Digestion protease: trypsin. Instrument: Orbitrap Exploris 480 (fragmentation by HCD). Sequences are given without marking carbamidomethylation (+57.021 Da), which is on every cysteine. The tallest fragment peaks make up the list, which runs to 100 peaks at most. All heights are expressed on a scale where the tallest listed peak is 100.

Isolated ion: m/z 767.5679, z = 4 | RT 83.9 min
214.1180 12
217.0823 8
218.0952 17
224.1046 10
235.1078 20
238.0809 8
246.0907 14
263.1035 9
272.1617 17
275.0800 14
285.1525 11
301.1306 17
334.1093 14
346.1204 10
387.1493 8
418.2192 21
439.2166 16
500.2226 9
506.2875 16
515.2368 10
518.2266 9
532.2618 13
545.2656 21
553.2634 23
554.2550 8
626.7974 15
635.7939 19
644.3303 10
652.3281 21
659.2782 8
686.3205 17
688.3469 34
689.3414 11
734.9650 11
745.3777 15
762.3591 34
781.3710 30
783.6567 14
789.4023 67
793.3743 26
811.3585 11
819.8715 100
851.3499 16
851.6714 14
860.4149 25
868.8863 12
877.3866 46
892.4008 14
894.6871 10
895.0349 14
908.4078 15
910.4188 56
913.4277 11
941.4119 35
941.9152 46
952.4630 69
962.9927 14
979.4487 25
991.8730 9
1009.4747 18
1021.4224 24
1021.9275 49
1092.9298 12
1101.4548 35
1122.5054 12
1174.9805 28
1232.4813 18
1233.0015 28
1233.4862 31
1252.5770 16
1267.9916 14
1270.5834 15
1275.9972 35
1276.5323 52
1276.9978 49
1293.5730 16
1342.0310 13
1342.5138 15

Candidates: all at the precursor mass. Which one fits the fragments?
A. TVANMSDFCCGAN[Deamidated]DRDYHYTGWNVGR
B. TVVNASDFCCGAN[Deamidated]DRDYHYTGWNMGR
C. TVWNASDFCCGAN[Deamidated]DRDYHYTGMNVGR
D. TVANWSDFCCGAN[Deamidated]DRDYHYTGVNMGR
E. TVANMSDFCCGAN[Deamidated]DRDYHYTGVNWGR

Answer: E (TVANMSDFCCGAN[Deamidated]DRDYHYTGVNWGR). Matched fragment ions of the b and y series: 18 for A, 0 for B, 0 for C, 2 for D and 20 for E.

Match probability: 99%
Interpreted peaks: y3 = 418.2192 | y4 = 532.2618 | y6 = 688.3469 | y7 = 789.4023 | y8 = 952.4630 | y9++ = 545.2656 | y10 = 1252.5770 | y10++ = 626.7974 | y12++ = 762.3591 | y13++ = 819.8715 | y14++ = 877.3866 | y16++ = 941.4119 | y17++ = 1021.4224 | y18++ = 1101.4548 | y19++ = 1174.9805 | y19+++ = 783.6567 | y20++ = 1232.4813 | y21++ = 1275.9972 | y22+++ = 894.6871 | b3 = 272.1617 | y4-NH3 = 515.2368 | y13-NH3++ = 811.3585 | y14-NH3++ = 868.8863 | y18-NH3++ = 1092.9298 | b5-NH3 = 500.2226 | int. VN = 214.1180 | int. NM-CO = 218.0952 | int. DF-CO = 235.1078 | int. NM = 246.0907 | int. DF = 263.1035 | int. YH = 301.1306 | y16++ M+1 = 941.9152 | y17++ M+1 = 1021.9275